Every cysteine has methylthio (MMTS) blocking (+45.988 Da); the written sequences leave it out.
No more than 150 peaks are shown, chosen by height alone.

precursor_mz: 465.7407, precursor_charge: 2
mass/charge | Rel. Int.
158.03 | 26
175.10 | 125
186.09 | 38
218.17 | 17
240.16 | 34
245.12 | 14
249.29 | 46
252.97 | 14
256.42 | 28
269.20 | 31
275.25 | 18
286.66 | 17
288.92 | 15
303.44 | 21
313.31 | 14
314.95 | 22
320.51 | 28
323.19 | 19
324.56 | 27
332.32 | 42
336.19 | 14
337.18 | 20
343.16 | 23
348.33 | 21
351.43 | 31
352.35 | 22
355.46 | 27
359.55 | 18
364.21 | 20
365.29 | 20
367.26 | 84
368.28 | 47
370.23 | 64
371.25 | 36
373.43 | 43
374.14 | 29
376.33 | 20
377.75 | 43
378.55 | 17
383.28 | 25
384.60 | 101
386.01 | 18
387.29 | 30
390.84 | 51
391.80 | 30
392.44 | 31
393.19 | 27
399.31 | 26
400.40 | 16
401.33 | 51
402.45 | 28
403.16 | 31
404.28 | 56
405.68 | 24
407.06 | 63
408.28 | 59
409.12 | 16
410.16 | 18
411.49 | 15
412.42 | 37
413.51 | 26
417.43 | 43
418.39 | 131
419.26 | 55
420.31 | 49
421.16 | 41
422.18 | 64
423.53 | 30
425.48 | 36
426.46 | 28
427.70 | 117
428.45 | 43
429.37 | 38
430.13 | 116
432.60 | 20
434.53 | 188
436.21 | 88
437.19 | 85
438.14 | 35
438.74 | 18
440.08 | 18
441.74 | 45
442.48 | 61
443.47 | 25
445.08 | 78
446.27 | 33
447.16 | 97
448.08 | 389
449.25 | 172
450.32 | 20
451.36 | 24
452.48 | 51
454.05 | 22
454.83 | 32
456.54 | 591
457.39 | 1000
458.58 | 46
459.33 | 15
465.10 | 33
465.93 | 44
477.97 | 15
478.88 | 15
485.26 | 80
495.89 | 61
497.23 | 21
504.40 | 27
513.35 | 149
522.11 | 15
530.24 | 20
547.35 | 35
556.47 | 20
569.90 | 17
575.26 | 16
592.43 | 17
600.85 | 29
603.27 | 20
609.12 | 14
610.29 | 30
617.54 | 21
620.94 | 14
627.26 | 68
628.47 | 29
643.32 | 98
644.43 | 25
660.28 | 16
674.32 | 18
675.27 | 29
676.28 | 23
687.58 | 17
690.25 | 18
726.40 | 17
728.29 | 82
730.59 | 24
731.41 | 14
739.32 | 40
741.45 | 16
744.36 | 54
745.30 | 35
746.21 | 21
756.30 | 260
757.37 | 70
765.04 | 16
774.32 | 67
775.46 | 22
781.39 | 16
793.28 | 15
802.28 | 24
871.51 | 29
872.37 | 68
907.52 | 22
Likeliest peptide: RVQENER, 99%
Modifications: none | Chemical formula: C36H63N15O14 | Monoisotopic mass: 929.4679 Da | Mass error: -1.1 ppm | Explained intensity: 19% | Bonds covered: 5 of 6 | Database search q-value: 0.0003 | From protein: Large ribosomal subunit protein eL21 (BEMITA_LOCUS7873, A0A9P0AAD5) | Taxon: Bemisia tabaci
What each peak is: 158.03 = y1-NH3, 175.10 = y1, 367.26 = b3-NH3, 456.54 = parent-H2O++, 513.35 = b4, 530.24 = y4-NH3, 610.29 = b5-NH3, 627.26 = b5, 675.27 = y5, 739.32 = b6-NH3, 756.30 = b6, 774.32 = y6, 775.46 = y6 M+1

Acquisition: Organism of origin: Bemisia tabaci. Sample conditions: material: whole adult insects; medium: cotton seedlings. Proteolytic enzyme: trypsin. The mass spectrometer was LTQ Orbitrap Velos. Fragment m/z values are accurate only to about 0.5.